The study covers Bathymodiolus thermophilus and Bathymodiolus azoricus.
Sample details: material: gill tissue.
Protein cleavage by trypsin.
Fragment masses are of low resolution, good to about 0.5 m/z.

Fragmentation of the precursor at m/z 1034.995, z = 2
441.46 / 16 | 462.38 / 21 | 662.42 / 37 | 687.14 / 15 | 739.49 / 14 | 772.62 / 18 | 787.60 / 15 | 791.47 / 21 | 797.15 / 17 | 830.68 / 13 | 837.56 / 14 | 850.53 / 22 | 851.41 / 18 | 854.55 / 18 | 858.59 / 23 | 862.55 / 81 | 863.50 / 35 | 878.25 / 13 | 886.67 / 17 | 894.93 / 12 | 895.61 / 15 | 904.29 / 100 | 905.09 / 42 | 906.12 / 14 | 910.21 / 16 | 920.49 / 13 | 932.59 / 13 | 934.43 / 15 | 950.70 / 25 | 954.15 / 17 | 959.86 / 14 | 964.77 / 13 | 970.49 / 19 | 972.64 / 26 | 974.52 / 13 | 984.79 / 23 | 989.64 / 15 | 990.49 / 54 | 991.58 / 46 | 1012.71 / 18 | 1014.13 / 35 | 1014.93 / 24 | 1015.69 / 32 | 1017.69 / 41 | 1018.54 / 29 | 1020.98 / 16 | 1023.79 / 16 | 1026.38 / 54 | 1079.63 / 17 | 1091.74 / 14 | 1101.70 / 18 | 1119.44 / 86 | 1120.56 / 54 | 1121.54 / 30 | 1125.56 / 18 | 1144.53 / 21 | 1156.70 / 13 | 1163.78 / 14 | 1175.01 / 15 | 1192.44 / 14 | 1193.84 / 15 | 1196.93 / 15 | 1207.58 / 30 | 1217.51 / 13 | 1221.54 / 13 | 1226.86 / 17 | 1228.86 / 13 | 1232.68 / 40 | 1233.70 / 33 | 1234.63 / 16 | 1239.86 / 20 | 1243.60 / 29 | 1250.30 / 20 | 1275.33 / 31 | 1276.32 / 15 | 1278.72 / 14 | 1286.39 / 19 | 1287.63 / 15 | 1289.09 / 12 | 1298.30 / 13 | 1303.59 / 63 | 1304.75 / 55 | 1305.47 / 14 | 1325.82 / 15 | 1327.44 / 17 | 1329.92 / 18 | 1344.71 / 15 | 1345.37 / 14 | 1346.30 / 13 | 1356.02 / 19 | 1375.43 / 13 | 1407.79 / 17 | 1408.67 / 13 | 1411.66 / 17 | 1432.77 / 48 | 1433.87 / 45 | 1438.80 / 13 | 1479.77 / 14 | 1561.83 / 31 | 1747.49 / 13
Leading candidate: FDFVQEAIEKAEAETGER
Estimated probability: 0.99
Modified residues: none; Molecular formula: C90H137N23O33; Explained intensity: 40%; Bond coverage: 11 of 17; Order taken from the database: F1-D2, V4-Q5, A13-E14, T15-R18
Annotation:
| m/z | ion |
|---|---|
| 462.38 | y4 |
| 662.42 | y6 |
| 791.47 | y7 |
| 862.55 | y8 |
| 990.49 | y9 |
| 1119.44 | y10 |
| 1232.68 | y11 |
| 1303.59 | y12 |
| 1432.77 | y13 |
| 830.68 | y15^2 |
| 904.29 | y16^2 |
| 837.56 | b7 |
| 1079.63 | b9 |
| 1207.58 | b10 |
| 1278.72 | b11 |
| 1407.79 | b12 |
| 932.59 | b8-H2O |
| 1026.38 | parent-H2O^2 |
| 863.50 | y8 iso1 |
| 1120.56 | y10 iso1 |
| 1233.70 | y11 iso1 |
| 1304.75 | y12 iso1 |
| 1408.67 | b12 iso1 |
| 1433.87 | y13 iso1 |